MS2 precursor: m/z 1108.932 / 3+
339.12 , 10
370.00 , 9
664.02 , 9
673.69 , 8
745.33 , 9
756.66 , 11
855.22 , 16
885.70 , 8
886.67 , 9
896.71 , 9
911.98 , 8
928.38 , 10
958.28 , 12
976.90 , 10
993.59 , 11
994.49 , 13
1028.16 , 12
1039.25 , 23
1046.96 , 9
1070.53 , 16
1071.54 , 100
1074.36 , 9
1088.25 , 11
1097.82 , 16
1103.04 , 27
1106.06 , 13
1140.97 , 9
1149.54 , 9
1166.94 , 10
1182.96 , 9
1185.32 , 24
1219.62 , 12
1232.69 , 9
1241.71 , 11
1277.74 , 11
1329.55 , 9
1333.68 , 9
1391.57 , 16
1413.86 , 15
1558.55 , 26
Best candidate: IPPHVEGLIAGTPEGGTVDAHGILPFYAGLVAR - 0.90
Calculated mass: 3323.7666 Da; Cleavages seen: 12 of 32; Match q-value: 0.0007; Observed mass: 3323.774 Da
Fragment ions:
- 896.71: y8
- 993.59: y9
- 1219.62: y11
- 1413.86: y13
- 1070.53: y21++
- 1149.54: y23++
- 1185.32: y24++
- 1241.71: y25++
- 1391.57: y28++
- 1039.25: y31+++
- 1071.54: y32+++
- 1166.94: b24++
- 994.49: b30+++
- 1232.69: y25-H2O++
- 911.98: b19-H2O++
- 1103.04: prec-H2O+++

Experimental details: This one is from Methylorubrum extorquens PA1. Sample conditions: strain: PA1; material: bacterial cells. Proteolytic enzyme: trypsin. For these measurements the instrument was Orbitrap Fusion and fragmentation was done by HCD. Expect fragment mass errors of up to 0.5 m/z.